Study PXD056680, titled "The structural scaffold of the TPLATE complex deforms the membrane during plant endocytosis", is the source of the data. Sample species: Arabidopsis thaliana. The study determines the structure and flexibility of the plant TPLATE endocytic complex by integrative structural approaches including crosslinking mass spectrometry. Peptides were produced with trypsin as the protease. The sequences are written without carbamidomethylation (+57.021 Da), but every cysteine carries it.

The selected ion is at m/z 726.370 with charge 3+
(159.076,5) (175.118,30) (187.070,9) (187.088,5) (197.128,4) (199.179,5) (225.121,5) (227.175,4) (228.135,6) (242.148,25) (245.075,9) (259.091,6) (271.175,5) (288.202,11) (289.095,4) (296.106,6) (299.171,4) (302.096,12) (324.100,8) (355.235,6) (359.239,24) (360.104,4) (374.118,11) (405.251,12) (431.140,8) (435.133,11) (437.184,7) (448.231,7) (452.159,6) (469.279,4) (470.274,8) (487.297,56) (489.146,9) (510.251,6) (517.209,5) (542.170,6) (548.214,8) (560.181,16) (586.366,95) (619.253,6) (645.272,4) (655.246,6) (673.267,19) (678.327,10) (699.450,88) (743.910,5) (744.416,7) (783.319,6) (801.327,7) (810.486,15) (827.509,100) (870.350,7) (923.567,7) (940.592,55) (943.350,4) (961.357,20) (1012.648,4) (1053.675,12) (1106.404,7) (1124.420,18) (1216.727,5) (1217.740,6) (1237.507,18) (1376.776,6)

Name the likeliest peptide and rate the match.
ADDEELQCYLLQLVQALR
ID confidence: confident

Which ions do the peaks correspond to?
a(2)	159.076
y(1)	175.118
b(2)	187.070
internal LL-CO	199.179
internal LL	227.175
internal VQ	228.135
internal LQ	242.148
internal DE	245.075
internal EE	259.091
y(2)-NH3	271.175
y(2)	288.202
internal QC	289.095
internal CY-CO	296.106
internal VQA	299.171
b(3)	302.096
internal CY	324.100
internal LLQ	355.235
y(3)	359.239
internal DDE	360.104
internal DEE	374.118
b(4)	431.140
internal CYL	437.184
internal QCY	452.159
internal QLVQ	469.279
y(4)-NH3	470.274
y(4)	487.297
internal DDEE	489.146
b(5)-H2O	542.170
b(5)	560.181
y(5)	586.366
a(6)	645.272
b(6)-H2O	655.246
b(6)	673.267
y(6)	699.450
b(7)-H2O	783.319
b(7)	801.327
y(7)-NH3	810.486
y(7)	827.509
y(8)-NH3	923.567
y(8)	940.592
b(8)-H2O	943.350
b(8)	961.357
y(9)	1053.675
b(9)-H2O	1106.404
b(9)	1124.420
y(10)	1216.727
y(10) iso1	1217.740
b(10)	1237.507
y(11)	1376.776

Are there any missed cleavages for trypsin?
None present.

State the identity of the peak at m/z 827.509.
m/z 827.509 is labelled y(7), which refers to the last 7 residues (QLVQALR), charge 1+.

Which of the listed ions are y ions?
y1, y2, y3, y4, y5, y6, y7, y8, y9, y10 and y11.

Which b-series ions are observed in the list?
b2, b3, b4, b5, b6, b7, b8, b9 and b10.